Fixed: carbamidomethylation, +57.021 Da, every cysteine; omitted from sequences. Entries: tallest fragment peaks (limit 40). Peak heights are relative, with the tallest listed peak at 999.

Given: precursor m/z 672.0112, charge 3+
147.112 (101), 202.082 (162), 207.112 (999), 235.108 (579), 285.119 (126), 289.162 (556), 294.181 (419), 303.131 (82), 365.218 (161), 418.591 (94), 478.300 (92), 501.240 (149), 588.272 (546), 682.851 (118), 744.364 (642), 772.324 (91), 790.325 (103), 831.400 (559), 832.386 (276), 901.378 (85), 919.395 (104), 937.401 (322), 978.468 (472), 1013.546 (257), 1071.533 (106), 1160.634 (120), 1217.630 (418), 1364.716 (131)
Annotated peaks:
147.112: y1 +K
294.181: y2 +F
365.218: y3 +A
478.300: y4 +L
1013.546: y10
1160.634: y11 +F
1217.630: y12 +G
1364.716: y13 +F
682.851: y13(2+)
235.108: b2 +YA
207.112: a2
202.082: internal-SN
285.119: internal-SNT-H2O
303.131: internal-SNT
Peptide: YAISNTFGFGGHNAVLAFK 99%
Mods: none
Elemental formula: C95H136N24O25
Monoisotopic mass: 2013.0108 Da
Precursor mass error: +0.5 ppm
Intensity explained: 48%
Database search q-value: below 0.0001
Species: Streptococcus mutans

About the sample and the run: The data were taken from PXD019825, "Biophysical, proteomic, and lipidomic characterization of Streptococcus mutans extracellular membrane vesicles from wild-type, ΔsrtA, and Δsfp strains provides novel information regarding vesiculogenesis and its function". The biological source of the sample is Streptococcus mutans serotype C. Sample details: material: cytoplasmic membrane; medium: Terleckyj defined medium; genotype: sfp deletion. Digested with trypsin. Source instrument: Q Exactive HF.